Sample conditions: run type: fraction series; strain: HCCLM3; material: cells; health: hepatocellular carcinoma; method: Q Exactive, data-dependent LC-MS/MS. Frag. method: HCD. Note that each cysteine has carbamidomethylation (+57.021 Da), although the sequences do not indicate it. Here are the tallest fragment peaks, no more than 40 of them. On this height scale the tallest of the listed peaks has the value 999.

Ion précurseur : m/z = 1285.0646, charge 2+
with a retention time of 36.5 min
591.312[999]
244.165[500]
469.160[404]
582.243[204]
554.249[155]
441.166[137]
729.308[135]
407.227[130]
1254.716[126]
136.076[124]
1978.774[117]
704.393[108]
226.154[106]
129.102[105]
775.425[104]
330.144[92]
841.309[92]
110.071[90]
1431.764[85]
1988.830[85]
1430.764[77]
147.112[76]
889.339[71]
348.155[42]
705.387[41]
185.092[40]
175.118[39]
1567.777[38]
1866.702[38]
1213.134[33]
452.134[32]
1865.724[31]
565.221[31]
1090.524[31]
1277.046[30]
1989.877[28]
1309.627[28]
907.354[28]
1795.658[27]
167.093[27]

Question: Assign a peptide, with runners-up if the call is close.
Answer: NCGHIFCNTCSSNELALPSYPK
Match confidence: 99%

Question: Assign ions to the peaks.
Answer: immonium H = 110.071 | y1-H2O = 129.102 | immonium Y = 136.076 | y1 = 147.112 | internal PS = 185.092 | y2-H2O = 226.154 | y2 = 244.165 | internal PSY-H2O = 330.144 | internal PSY = 348.155 | y3 = 407.227 | a4 = 441.166 | b4-NH3 = 452.134 | b4 = 469.160 | a5 = 554.249 | b5-NH3 = 565.221 | b5 = 582.243 | y5 = 591.312 | y6 = 704.393 | b6 = 729.308 | y7 = 775.425 | b14²⁺ = 841.309 | b7 = 889.339 | b16 = 1865.724

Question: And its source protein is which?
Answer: RUN and FYVE domain-containing protein 1 (RUFY1, Q96T51), residues 666 to 687.

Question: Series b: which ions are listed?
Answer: b4, b5, b6, b7, b14 and b16.

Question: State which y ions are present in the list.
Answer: y1, y2, y3, y5, y6 and y7.